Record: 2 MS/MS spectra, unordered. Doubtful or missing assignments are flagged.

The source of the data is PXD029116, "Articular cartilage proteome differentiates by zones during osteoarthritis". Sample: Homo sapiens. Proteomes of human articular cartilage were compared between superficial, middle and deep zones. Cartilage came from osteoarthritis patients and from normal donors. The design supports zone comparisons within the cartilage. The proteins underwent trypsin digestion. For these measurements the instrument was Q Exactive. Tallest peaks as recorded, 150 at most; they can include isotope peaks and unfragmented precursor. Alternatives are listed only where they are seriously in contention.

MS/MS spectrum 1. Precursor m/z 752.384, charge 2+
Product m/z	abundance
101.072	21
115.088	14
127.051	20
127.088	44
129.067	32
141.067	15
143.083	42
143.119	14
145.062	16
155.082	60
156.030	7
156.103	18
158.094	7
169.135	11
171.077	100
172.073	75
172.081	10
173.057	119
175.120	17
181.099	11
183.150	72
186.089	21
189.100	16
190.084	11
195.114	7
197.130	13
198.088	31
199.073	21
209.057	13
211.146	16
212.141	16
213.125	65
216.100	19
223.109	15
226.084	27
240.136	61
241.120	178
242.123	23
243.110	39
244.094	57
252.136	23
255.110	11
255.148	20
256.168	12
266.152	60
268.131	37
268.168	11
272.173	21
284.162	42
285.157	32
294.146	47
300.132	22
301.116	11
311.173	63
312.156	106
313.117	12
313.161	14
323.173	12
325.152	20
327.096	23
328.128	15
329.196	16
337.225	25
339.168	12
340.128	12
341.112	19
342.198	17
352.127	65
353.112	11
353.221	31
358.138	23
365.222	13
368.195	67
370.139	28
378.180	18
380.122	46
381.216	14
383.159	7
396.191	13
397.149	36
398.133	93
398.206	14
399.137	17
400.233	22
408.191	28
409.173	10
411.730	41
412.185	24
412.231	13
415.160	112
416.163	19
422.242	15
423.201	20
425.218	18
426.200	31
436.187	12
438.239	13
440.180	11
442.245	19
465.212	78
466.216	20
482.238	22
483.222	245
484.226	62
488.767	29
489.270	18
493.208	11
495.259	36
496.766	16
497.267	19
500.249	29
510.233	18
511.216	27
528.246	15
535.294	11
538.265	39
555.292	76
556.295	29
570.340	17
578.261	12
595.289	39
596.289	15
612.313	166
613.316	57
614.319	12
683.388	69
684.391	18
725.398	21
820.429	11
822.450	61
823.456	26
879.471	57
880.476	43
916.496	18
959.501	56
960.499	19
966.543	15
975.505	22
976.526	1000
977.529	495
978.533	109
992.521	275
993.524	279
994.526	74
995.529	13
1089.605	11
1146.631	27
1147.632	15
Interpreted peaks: y1 +R 175.120, y2 +P 272.173, y3 +G 329.196, y4 +P[Oxidation] 442.245, y5 +P[Oxidation] 555.292, y6 +G 612.313, y7 +I 725.398, y8 +P 822.450, y8^2 411.730, y9 +G 879.471, y10 +P 976.526, y10^2 488.767, y11 +I 1089.605, y12 +G 1146.631, b2 +DG 173.057, b3 +A 244.094, b4 +N 358.138, b5 +G 415.160, b6 +I 528.246, y1-NH3 158.094, y2-NH3 255.148, y4-NH3 425.218, y5-NH3 538.265, y6-NH3 595.289, y10-NH3 959.501, b3-H2O 226.084, b4-H2O 340.128, b4-NH3 341.112, b5-H2O 397.149, b5-NH3 398.133, b6-H2O 510.233, b6-NH3 511.216, a2 145.062, a3 216.100, a6 500.249, int(GA-CO) 101.072, int(PG-CO) 127.088, int(GA) 129.067, int(GP[Oxidation]-CO) 143.083, int(PG) 155.082, int(GP[Oxidation]) 171.077, int(NG) 172.073, int(IP-CO) 183.150, int(AN) 186.089, int(IP) 211.146, int(GAN) 243.110, int(PGP) 252.136, int(P[Oxidation]GP) 268.131, int(GIP) 268.168, int(IGP[Oxidation]) 284.162, int(NGI) 285.157, int(GANG) 300.132, int(IPGP) 365.222, int(PIGP[Oxidation]) 381.216, int(PGPIG) 422.242, int(PGPIGP[Oxidation]) 535.294, int(GP[Oxidation]) M+1 172.081, b5-NH3 M+1 399.137, y8^2 M+1 412.231, b5 M+1 416.163, y10^2 M+1 489.270, y5 M+1 556.295, y6-NH3 M+1 596.289, y6 M+1 613.316, y6 M+2 614.319, y8 M+1 823.456, y9 M+1 880.476, y10-NH3 M+1 960.499, y10 M+1 977.529, y10 M+2 978.533, y12 M+1 1147.632
Interpretation: DGANGIPGPIGP[Oxidation]P[Oxidation]GPR
Conf.: probable, 90%
Alternatives: n/a
PTMs: oxidation on P12 and oxidation on P13 | Share of listed intensity explained: 58% | Backbone bonds with an ion: 14 of 15

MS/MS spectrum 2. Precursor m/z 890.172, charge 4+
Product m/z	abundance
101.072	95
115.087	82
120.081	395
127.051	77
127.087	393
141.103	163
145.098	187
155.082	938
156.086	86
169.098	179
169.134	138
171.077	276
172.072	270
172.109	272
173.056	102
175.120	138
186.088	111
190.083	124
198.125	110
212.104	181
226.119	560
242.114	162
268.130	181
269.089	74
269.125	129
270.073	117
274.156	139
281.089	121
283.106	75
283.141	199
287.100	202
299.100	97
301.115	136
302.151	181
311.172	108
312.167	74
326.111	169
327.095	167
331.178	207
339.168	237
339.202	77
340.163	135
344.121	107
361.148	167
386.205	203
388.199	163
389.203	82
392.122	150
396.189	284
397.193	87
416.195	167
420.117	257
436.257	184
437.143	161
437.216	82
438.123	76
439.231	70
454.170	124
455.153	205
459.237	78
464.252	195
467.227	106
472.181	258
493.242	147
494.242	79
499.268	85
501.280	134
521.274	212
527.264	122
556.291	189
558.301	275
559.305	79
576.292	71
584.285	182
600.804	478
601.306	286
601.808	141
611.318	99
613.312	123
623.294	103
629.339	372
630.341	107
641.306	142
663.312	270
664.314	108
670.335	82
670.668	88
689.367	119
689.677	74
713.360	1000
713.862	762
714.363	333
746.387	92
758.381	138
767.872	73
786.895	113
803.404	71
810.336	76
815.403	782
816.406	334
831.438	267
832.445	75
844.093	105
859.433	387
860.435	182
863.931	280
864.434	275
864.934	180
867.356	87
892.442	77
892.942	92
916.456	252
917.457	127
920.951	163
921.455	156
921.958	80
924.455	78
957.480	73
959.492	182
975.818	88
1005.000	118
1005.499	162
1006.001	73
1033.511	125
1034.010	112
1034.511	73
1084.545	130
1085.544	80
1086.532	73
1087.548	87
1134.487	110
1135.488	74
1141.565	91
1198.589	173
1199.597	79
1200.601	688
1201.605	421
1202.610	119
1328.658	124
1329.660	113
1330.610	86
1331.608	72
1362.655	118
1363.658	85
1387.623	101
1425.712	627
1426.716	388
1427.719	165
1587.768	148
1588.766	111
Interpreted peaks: y6^2 312.167, b2 +GP 155.082, y9-H2O^2 467.227, b15-H2O 1198.589, a2 127.087, imm Q 101.072, b2 M+1 156.086, b15-H2O M+1 1199.597
Interpretation: GPPGAVGSPGVN[Deamidated]GAPGEAGRDGNPGNDGPPGRDGQPGHK
Conf.: outside chance, 35%
Alternatives: GPPGAVGSPGVNGAPGEAGRDGN[Deamidated]PGNDGPPGRDGQPGHK (outside chance, 5%); other (uncertain, 60%)